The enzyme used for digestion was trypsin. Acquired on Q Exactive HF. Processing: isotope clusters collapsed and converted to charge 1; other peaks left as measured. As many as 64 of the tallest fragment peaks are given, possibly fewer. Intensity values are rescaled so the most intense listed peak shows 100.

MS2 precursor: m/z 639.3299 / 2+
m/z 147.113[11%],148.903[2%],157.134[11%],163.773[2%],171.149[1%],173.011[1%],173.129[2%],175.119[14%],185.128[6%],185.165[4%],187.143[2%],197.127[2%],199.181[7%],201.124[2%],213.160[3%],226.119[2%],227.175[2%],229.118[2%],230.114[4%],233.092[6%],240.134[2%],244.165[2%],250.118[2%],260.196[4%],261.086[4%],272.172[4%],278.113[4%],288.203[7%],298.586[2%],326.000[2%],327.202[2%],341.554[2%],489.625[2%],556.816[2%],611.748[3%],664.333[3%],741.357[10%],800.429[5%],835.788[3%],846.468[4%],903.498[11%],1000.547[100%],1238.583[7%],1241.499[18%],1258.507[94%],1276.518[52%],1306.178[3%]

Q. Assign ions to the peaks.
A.
147.113	y1 +K
260.196	y2 +L
846.468	y7
903.498	y8 +G
1000.547	y9 +P
278.113	b2 +YN
261.086	b2-NH3
250.118	a2

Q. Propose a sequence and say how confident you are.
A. YNPGPQDFVLK (prob. 99%)

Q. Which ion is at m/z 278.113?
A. The peak at m/z 278.113 belongs to b2, i.e. the first 2 residues (YN), charge 1+.

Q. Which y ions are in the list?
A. y1, y2, y7, y8 and y9.

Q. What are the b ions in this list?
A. b2.

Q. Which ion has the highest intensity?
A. What appears at m/z 1000.547 is y9, namely the last 9 residues (PGPQDFVLK), charge 1+.